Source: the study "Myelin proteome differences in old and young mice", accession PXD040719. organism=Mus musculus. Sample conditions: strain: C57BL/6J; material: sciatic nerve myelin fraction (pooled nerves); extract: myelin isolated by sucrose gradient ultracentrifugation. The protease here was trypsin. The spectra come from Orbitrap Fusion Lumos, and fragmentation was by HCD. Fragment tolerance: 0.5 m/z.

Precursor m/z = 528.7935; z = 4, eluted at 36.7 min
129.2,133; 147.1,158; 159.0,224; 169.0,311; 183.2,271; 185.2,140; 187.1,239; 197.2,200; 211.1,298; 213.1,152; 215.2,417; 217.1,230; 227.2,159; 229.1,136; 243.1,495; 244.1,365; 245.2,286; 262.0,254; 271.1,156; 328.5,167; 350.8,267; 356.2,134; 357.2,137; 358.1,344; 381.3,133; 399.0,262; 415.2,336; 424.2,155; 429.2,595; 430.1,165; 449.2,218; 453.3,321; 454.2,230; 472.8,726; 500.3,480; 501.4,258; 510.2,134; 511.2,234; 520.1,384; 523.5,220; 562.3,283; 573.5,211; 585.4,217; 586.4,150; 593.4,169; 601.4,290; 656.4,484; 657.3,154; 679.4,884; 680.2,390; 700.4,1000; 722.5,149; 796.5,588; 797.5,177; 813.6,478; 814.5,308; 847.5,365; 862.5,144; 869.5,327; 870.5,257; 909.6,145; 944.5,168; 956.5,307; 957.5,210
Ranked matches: {"KVPEMAVPDVHLPDVQLPK": "99%"}
Modified residues: none
Elemental formula: C96H158N24O27S
Precursor error: -0.0 ppm
Explained intensity: 24%
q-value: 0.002
Order taken from the database: K1-M5, P8-D9, V10-H11, P13-Q16, L17-P18
Annotation: 147.1 = y1 | 357.2 = y3 | 796.5 = y7 | 399.0 = y7²⁺ | 909.6 = y8 | 573.5 = y10²⁺ | 679.4 = y12²⁺ | 453.3 = y12³⁺ | 585.4 = b5 | 656.4 = b6 | 129.2 = y1-H2O | 227.2 = y2-NH3 | 211.1 = b2-NH3 | 593.4 = b11-H2O²⁺ | 657.3 = b6 isotope | 797.5 = y7 isotope